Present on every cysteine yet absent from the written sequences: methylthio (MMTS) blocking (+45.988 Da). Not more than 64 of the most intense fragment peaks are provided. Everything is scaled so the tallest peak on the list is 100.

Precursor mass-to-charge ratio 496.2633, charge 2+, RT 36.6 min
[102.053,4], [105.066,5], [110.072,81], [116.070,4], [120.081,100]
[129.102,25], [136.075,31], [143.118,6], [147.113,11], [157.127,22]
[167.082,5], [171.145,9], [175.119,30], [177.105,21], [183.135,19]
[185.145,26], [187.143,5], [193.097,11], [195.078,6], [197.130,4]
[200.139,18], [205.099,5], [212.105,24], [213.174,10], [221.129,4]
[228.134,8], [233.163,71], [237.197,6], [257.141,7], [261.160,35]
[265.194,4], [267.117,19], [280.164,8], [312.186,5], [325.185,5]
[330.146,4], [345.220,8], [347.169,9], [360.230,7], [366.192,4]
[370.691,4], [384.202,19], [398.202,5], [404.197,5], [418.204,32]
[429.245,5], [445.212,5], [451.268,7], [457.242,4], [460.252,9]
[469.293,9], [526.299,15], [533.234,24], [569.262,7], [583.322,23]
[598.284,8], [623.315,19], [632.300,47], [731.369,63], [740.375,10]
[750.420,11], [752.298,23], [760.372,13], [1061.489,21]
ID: FLVVDAN[+0.9840]GR - more likely than not, 80%
Annotated peaks: 175.119 = y1; 347.169 = y3; 418.204 = y4; 533.234 = y5; 267.117 = y5 2+; 632.300 = y6; 731.369 = y7; 366.192 = y7 2+; 261.160 = b2; 360.230 = b3; 330.146 = y3-NH3; 233.163 = a2; 120.081 = imm. F

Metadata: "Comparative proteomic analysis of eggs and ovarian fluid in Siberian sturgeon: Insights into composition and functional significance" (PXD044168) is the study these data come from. Organism of origin: Acipenser baerii. The digestion used trypsin. The instrument was Orbitrap Exploris 480.